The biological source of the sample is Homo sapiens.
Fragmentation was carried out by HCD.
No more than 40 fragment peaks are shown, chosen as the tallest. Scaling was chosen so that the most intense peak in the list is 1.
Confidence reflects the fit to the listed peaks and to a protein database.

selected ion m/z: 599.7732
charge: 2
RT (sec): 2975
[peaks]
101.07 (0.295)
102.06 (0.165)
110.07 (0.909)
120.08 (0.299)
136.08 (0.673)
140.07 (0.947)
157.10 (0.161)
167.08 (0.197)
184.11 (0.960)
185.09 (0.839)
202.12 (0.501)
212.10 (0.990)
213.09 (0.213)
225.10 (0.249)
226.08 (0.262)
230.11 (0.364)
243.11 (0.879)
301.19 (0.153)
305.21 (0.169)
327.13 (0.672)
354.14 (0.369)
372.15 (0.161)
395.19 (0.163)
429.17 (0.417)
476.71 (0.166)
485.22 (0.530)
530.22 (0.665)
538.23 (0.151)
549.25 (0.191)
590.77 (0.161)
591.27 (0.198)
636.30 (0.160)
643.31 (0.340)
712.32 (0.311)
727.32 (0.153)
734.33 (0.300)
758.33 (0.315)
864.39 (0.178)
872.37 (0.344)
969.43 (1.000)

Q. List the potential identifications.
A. QTPNDLTGEHS
Chance of being right: 0.99

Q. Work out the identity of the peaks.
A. a1 101.07; E immonium 102.06; H immonium 110.07; a2 202.12; b2-H2O 212.10; b2-NH3 213.09; y2-H2O 225.10; b2 230.11; y2 243.11; internal-PND 327.13; y3-H2O 354.14; y3 372.15; y4 429.17; y9-NH3²⁺ 476.71; y9²⁺ 485.22; y5 530.22; b5-H2O 538.23; p-H2O²⁺ 590.77; p-H2O²⁺+i 591.27; y6 643.31; y7 758.33; y8 872.37; y9 969.43